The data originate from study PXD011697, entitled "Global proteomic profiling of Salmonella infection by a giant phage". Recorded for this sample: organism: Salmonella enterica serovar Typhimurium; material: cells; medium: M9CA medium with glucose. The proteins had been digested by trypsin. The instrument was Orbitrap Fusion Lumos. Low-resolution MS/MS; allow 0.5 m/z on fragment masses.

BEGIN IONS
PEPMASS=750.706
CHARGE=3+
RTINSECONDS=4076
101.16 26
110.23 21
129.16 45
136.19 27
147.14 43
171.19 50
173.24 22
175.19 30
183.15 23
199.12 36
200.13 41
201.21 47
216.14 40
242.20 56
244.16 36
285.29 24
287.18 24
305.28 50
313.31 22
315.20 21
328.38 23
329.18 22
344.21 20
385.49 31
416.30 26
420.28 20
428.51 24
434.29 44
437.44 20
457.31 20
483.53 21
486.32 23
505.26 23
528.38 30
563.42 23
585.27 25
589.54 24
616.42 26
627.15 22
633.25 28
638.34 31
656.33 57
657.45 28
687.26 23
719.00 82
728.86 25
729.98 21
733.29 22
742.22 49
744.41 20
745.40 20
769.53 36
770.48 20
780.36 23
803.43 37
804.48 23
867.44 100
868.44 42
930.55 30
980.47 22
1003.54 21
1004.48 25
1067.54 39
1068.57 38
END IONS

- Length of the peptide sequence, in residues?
  Number of residues: 24.

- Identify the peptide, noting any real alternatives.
    LGAAGGSAALSQAQSLSM(ox)QAESAK [99%]

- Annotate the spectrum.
  y1 +K (147.14), y3 +SA (305.28), y4 +E (434.29), y5 +A (505.26), y6 +Q (633.25), y7 +M(ox) (780.36), y8 +S (867.44), y9 +L (980.47), y10 +S (1067.54), b2 +LG (171.19), b3 +A (242.20), b4 +A (313.31), b8 (585.27), b9 +A (656.33), b10 +L (769.53), b13^2 +SQA (528.38), y1-18 (129.16), y2-18 (200.13), y3-18 (287.18), y4-18 (416.30), b9-18 (638.34), a4 (285.29), a7 (486.32), b9 13C (657.45), b10 13C (770.48), y8 13C (868.44)

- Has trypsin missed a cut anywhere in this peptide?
  It has none.